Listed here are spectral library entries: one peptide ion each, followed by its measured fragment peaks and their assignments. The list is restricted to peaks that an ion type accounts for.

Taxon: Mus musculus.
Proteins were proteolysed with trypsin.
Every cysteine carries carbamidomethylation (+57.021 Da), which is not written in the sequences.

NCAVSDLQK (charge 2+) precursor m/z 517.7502
101.071[11%] "imm Q"
129.102[58%] "y1-H2O+"
130.086[22%] "y1-NH3+"
133.042[13%] "imm C(cam)"
147.113[40%] "y1+"
247.085[12%] "a2+"
257.159[13%] "y2-H2O+"
258.054[14%] "b2-NH3+"
258.144[32%] "y2-NH3+"
275.081[60%] "b2+"
275.171[36%] "y2+"
329.091[11%] "b3-NH3+"
346.118[31%] "b3+"
373.171[10%] "internal-AVSD"
388.255[35%] "y3+"
486.259[10%] "y4-NH3+"
503.281[19%] "y4+"
590.313[100%] "y5+"
689.382[76%] "y6+"
760.420[79%] "y7+"
Match probability: 0.99

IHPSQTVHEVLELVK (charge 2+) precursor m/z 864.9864
101.071[4%] "imm Q"
110.072[27%] "imm H"
129.102[14%] "y1-H2O+"
130.086[7%] "y1-NH3+"
147.113[15%] "y1+"
223.155[25%] "a2+"
235.120[9%] "internal-HP"
246.181[9%] "y2+"
251.150[100%] "b2+"
295.141[5%] "internal-PSQ-H2O"
313.153[6%] "internal-PSQ"
359.263[6%] "y3+"
414.198[4%] "internal-PSQT"
488.309[4%] "y4+"
564.796[5%] "b10++"
601.394[4%] "y5+"
621.337[4%] "b11++"
650.328[5%] "internal-PSQTVH"
685.857[13%] "b12++"
691.386[8%] "y12++"
700.466[4%] "y6+"
730.913[4%] "y13-H2O++"
731.412[7%] "y13-NH3++"
739.913[50%] "y13++"
740.415[58%] "y13++ M+1"
742.402[4%] "b13++"
799.443[6%] "y14-H2O++"
799.935[8%] "y14-NH3++"
808.439[5%] "y14++"
829.503[5%] "y7+"
856.468[4%] "prec-NH3++"
966.566[13%] "y8+"
1065.641[5%] "y9+"
1166.686[6%] "y10+"
1381.777[6%] "y12+"
1460.813[4%] "y13-H2O+"
1478.822[47%] "y13+"
Match probability: 0.99

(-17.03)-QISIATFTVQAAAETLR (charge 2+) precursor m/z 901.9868
120.081[13%] "imm F"
173.092[10%] "internal-AT"
173.128[23%] "internal-IS-CO"
175.119[28%] "y1+"
197.129[4%] "a2+"
201.124[9%] "internal-IS"
221.128[6%] "internal-TF-CO"
225.124[4%] "b2+"
231.113[4%] "internal-TF-H2O"
249.124[6%] "internal-TF"
268.165[10%] "internal-IAT-H2O"
286.177[4%] "internal-IAT"
288.203[10%] "y2+"
294.144[5%] "b3-H2O+"
312.155[17%] "b3+"
332.159[5%] "internal-TFT-H2O"
350.171[5%] "internal-TFT"
389.250[28%] "y3+"
397.245[54%] "a4+"
407.228[60%] "b4-H2O+"
421.210[3%] "internal-ATFT"
425.239[82%] "b4+"
496.276[55%] "b5+"
518.293[22%] "y4+"
579.313[51%] "b6-H2O+"
589.330[32%] "y5+"
597.323[24%] "b6+"
660.367[37%] "y6+"
726.381[17%] "b7-H2O+"
731.403[52%] "y7+"
827.432[14%] "b8-H2O+"
841.457[7%] "y8-H2O+"
842.435[12%] "y8-NH3+"
845.442[4%] "b8+"
859.462[92%] "y8+"
926.498[6%] "b9-H2O+"
958.531[48%] "y9+"
1059.579[100%] "y10+"
1143.603[6%] "b11+"
1206.647[62%] "y11+"
1289.688[5%] "y12-H2O+"
1290.688[5%] "y12-H2O+ M+1"
1307.695[60%] "y12+"
1360.720[12%] "y13-H2O+"
1378.730[34%] "y13+"
Match probability: 0.99

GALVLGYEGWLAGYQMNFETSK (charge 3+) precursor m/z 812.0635
101.071[15%] "a2+"
102.055[9%] "imm E"
120.081[32%] "imm F"
129.066[8%] "b2+"
129.102[20%] "y1-H2O+"
130.087[7%] "y1-NH3+"
136.076[90%] "imm Y"
143.118[7%] "internal-LG-CO"
147.113[14%] "y1+"
159.092[33%] "y3-H2O++"
171.112[12%] "internal-LG"
185.128[8%] "internal-AL"
185.165[15%] "internal-LV-CO"
193.097[23%] "internal-GY-CO"
213.159[9%] "internal-LV"
221.092[13%] "internal-GY"
234.145[13%] "y2+"
242.150[100%] "b3+"
244.107[7%] "internal-GW"
292.129[13%] "internal-YQ"
313.223[26%] "a4+"
335.192[24%] "y3+"
341.219[40%] "b4+"
349.151[8%] "internal-GYQ"
350.135[7%] "internal-GYE"
373.150[8%] "internal-EGW"
426.307[9%] "a5+"
454.301[11%] "b5+"
464.237[18%] "y4+"
483.723[7%] "y8-H2O++"
565.244[8%] "y9-H2O++"
611.305[19%] "y5+"
708.318[7%] "y6-NH3+"
725.347[32%] "y6+"
856.385[46%] "y7+"
967.419[18%] "y8-NH3+"
984.441[24%] "y8+"
1046.523[10%] "b10+"
1147.502[15%] "y9+"
1204.531[49%] "y10+"
1275.567[47%] "y11+"
1388.641[12%] "y12+"
Match probability: 0.99